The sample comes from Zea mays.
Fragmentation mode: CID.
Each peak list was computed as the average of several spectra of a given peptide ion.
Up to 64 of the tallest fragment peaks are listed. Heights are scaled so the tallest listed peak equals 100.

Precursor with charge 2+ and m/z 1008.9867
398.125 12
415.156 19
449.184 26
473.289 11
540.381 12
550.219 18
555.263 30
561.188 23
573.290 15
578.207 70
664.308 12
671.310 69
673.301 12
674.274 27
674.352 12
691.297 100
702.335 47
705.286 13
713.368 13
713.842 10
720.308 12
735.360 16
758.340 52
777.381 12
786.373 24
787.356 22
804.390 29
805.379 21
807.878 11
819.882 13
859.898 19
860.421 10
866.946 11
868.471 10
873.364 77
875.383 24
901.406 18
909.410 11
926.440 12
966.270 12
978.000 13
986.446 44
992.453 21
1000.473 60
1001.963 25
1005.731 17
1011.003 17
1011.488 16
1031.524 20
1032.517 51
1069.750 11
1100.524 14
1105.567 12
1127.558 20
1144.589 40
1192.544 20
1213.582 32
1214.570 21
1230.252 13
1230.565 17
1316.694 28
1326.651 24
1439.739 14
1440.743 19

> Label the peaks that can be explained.
398.125 b_4-NH3 | 415.156 b_4 | 550.219 a_5 | 561.188 b_5-NH3 | 578.207 b_5 | 671.310 y_6 | 674.274 b_6-NH3 | 691.297 b_6 | 758.340 y_7 | 786.373 b_7-H2O | 787.356 b_7-NH3 | 804.390 b_7 | 860.421 b_16-NH3^2 | 873.364 y_8 | 901.406 b_8-NH3 | 926.440 b_17^2 | 986.446 y_9 | 1000.473 p-NH3^2 | 1031.524 b_9 | 1127.558 b_10-NH3 | 1144.589 b_10 | 1213.582 y_11 | 1214.570 y_11 13C | 1326.651 y_12 | 1439.739 y_13 | 1440.743 y_13 13C

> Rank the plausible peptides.
DGNQYLINLIDSPGHVDF
Probability: 0.99

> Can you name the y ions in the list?
y6, y7, y8, y9, y11, y12 and y13.